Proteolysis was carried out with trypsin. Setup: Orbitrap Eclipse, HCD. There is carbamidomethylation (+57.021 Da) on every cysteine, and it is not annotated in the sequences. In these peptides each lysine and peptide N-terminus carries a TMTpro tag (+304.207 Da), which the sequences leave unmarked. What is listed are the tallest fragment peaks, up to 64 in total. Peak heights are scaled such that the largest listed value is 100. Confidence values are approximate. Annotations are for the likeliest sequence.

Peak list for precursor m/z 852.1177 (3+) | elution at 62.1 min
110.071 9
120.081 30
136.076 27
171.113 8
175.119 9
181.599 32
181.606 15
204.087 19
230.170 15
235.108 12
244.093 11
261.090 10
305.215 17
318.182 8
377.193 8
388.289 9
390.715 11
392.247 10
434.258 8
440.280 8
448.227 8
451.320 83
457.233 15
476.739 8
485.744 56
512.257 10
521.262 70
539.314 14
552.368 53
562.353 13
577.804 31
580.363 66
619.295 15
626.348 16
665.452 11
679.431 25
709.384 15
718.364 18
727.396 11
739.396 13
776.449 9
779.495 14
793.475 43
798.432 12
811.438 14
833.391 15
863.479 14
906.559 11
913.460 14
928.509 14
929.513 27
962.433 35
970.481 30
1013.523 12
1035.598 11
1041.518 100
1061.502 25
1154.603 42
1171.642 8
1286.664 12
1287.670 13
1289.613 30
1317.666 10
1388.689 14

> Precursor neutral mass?
From (m/z − 1.00728) × 3 we get 2553.331 Da.

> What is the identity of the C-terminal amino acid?
Lysine [K].

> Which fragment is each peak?
451.320 y1
580.363 y2
679.431 y3
793.475 y4
906.559 y5
1035.598 y6
392.247 b1
539.314 b2
626.348 b3
727.396 b4
798.432 b5
913.460 b6
970.481 b7
1041.518 b8
1154.603 b9
1317.666 b10
562.353 y2-H2O
776.449 y4-NH3
709.384 b4-H2O
1013.523 a8
235.108 internal FS
244.093 internal ADG
261.090 internal ME
120.081 F immonium
136.076 Y immonium
305.215 whole tag

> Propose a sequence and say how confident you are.
SFSTADGAIYAMEINVEK
ID confidence: 99%

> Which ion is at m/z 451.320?
m/z 451.320: y1, the last residue (K), charge 1+.

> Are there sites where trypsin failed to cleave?
Missed cleavages: none.